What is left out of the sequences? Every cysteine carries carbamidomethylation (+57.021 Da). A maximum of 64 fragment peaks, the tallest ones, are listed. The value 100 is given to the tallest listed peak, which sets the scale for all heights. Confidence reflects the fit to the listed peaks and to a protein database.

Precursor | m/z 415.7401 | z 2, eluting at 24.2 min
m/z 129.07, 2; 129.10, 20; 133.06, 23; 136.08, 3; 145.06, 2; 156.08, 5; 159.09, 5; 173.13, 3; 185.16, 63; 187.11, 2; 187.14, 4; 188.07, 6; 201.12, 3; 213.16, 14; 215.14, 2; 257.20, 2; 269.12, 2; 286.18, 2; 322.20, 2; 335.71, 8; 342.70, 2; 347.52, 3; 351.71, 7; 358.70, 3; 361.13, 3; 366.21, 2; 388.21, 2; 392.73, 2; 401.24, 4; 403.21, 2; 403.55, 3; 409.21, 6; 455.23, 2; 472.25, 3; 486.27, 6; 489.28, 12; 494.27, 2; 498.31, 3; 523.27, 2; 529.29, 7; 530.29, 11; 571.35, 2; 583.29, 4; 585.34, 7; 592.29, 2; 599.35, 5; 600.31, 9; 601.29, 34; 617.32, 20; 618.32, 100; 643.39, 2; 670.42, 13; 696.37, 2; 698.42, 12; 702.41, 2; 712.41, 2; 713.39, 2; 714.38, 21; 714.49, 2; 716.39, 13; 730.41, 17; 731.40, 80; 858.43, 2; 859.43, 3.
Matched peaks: 133.06 -> y1 | 173.13 -> int(SL-28) | 185.16 -> a2 | 201.12 -> int(SL) | 213.16 -> b2 | 366.21 -> y6^2+ | 472.25 -> y4-17 | 486.27 -> int(LERS) | 489.28 -> y4 | 498.31 -> b4 | 585.34 -> b5 | 600.31 -> y5-18 | 601.29 -> y5-17 | 618.32 -> y5 | 670.42 -> a6 | 698.42 -> b6 | 713.39 -> y6-18 | 714.38 -> y6-17 | 731.40 -> y6
Top hit: VLERSLN
Estimated confidence: 99%
Close rivals: none
Chemical formula: C35H63N11O12 | Theoretical neutral mass: 829.4658 Da | Precursor mass error: -0.1 ppm | Explained intensity: 67% | Bonds covered: 6 of 6 | Protein: Single-stranded DNA-binding protein, mitochondrial (SSBP1, Q04837) | Position in protein: 25-31 | Species: Homo sapiens | Measured neutral mass: 829.466 Da

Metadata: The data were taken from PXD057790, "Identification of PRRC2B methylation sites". The sample is from Homo sapiens. Recorded for this sample: strain: HEK 293T; extract: chymotrypsin digest. Peptides were produced with chymotrypsin as the protease. Spectra were recorded on Q Exactive using HCD fragmentation.